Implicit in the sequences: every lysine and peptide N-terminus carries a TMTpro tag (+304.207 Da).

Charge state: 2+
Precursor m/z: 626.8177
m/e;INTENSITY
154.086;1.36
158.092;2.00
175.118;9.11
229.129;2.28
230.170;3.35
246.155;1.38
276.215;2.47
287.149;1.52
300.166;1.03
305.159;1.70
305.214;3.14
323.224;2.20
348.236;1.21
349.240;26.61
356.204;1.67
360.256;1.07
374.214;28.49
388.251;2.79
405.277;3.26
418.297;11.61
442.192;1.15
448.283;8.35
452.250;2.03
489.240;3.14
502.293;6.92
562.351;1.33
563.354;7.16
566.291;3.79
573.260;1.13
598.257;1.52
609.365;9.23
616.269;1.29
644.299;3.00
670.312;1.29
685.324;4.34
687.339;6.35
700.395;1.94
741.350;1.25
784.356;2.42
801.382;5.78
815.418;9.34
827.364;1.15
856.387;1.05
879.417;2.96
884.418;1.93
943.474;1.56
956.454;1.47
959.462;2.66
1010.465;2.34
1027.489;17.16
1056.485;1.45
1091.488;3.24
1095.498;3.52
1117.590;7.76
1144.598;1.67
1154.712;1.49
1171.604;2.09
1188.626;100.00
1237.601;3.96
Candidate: M[Oxidation]NPTDQAR
Match probability: 99%
Monoisotopic mass: 1251.6202 Da | Share of listed intensity explained: 28% | Bond coverage: 6 of 7 | Source protein: WW domain-binding protein 11 (Wbp11, Q923D5) | Protein's organism: Mus musculus | Precursor neutral mass: 1251.621 Da | Peptide ends: one end was not made by the enzyme | Order not fixed by the main ion series: P3-T4
Ion assignments: 158.092 [y1-NH3+], 175.118 [y1+], 229.129 [y2-NH3+], 246.155 [y2+], 305.214 [intact tag], 356.204 [y3-H2O+], 374.214 [y3+], 442.192 [PTDQ internal], 452.250 [b1+], 489.240 [y4+], 502.293 [b2-CH4SO+], 566.291 [b2+], 573.260 [y5-NH3+], 670.312 [y6-NH3+], 687.339 [y6+], 700.395 [b4-CH4SO+], 784.356 [y7-NH3+], 801.382 [y7+], 815.418 [b5-CH4SO+], 879.417 [b5+], 943.474 [b6-CH4SO+]

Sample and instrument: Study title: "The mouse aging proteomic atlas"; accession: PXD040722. Species sampled: Mus musculus. Sample conditions: strain: C57BL/6J; genotype: wild type; mixed in run: ages 6, 15, 24 and 30 months. Protein cleavage by trypsin. Spectra from Orbitrap Fusion Lumos.